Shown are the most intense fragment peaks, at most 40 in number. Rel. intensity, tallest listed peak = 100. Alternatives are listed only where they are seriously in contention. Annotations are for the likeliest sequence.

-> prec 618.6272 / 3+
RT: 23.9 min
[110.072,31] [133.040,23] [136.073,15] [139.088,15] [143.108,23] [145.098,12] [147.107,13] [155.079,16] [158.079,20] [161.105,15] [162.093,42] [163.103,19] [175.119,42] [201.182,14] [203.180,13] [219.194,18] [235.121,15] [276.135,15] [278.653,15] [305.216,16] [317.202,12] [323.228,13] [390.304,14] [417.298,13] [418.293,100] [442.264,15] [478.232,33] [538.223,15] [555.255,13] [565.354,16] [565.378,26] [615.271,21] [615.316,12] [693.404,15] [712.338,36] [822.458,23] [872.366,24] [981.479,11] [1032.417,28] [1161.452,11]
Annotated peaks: y1 +R = 175.12 | y4 +STD = 478.23 | y6 +PH = 712.34 | y7 +C(cam) = 872.37 | y8 +C(cam) = 1032.42 | y9 +E = 1161.45 | b1 +(itraq8)-L = 418.29 | b2 +F = 565.35 | b4 +QE = 822.46 | a1 = 390.30 | internal-PH = 235.12 | internal-FQ = 276.14 | internal-PHSTD = 538.22 | immonium H = 110.07
Rank 1: (itraq8)-LFQEC(cam)C(cam)PHSTDR, 0.99
Elemental formula: C70[13C]7H120N23[15N]O25S2; Error: +5.1 ppm; Matched intensity: 48%; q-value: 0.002; From protein: Heterogeneous nuclear ribonucleoprotein K (HNRNPK, A0ABI7WK84); Location: 180-191; Residues whose order the peaks leave open: P7-H8, S9-D11

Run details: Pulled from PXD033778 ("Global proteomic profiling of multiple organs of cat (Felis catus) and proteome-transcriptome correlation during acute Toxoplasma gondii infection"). Biological source: Felis catus. Sample conditions: time: 7 days post-infection. Digestion was done with trypsin. Acquired on TripleTOF 5600.